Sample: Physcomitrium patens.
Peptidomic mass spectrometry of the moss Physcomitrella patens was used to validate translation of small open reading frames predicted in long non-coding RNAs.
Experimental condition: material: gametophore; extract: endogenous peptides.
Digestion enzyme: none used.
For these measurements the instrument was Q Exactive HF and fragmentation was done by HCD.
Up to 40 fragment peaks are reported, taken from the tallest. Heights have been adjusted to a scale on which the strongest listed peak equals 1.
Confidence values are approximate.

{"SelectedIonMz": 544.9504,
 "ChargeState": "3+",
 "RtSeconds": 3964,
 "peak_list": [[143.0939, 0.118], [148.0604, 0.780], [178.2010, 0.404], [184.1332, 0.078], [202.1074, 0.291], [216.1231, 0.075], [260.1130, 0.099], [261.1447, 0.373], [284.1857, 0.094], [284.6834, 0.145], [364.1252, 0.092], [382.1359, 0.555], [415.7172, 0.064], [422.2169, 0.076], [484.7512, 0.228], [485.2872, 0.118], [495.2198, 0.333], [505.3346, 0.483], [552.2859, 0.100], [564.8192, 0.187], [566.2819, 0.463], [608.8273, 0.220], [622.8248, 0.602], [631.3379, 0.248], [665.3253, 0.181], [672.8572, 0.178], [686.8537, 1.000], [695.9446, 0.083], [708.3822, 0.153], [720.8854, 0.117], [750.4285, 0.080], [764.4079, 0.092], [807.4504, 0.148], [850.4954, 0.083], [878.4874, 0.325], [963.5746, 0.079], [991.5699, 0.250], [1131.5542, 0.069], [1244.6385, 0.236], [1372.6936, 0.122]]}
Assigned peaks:
y1: 148.0604
y2: 261.1447
b3-H2O: 364.1252
b3: 382.1359
b8++: 484.7512
b4: 495.2198
b9++: 566.2819
b10++: 622.8248
b6: 665.3253
b11++: 686.8537
b9: 1131.5542
b10: 1244.6385
b11: 1372.6936
Assignment: DEHLAVFRYLQLE
Confidence: confident
Other candidates: none found
Modifications: none
Molecular formula: C75H113N19O22
Calculated monoisotopic mass: 1631.8308 Da
Error: -0.8 ppm
Matched intensity: 53%
Backbone bonds with an ion: 8 of 12
Protein match: Uncharacterized protein (LOC112282985, A9RPW8)
Precursor neutral mass: 1631.829 Da